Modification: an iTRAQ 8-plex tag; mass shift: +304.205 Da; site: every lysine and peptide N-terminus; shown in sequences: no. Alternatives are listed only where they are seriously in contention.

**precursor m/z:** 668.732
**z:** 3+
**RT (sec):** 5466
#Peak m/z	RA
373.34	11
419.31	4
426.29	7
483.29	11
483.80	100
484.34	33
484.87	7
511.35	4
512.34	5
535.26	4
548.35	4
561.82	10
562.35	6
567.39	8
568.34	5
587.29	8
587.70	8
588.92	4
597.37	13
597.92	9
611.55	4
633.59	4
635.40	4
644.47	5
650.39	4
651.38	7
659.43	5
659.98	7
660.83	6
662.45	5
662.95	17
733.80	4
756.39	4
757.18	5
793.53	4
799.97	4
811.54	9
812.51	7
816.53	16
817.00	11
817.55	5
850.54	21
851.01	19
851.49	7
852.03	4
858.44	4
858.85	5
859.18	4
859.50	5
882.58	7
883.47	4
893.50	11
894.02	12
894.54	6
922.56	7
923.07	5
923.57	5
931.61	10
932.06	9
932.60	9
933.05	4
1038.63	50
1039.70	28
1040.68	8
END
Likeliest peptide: NKN(+0.98)GVAPIIDVVR [strong, 95%]
Elemental formula: C75[13C]14H154N24[15N]2O25; Share of listed intensity explained: 42%; Bond coverage: 5 of 12; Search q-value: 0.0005; Measured neutral mass: 2003.174 Da
Fragment matches: b3++ (483.80), y10+ (1038.63), y10+ 13C (1039.70), prec-H2O+++ (662.95), b10++ (816.53), b6++ (597.37), y3+ (373.34), b5++ (561.82), y7+ (811.54), y8+ (882.58), b1+ (419.31), y8+ 13C (883.47)

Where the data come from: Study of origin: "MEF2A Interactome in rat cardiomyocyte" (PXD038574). The biological source of the sample is Rattus norvegicus. The sample: strain: Sprague Dawley; material: primary neonatal cardiomyocytes; treatment: anti-Flag immunoprecipitation; medium: DMEM/F12 with 10% fetal bovine serum; mixed conditions: 3 Flag-MEF2A transfected and 3 non-transfected control IPs. Proteins were subjected to digestion with trypsin. Instrument used: Orbitrap Fusion. Fragmentation used: CID. Expect fragment mass errors of up to 0.5 m/z.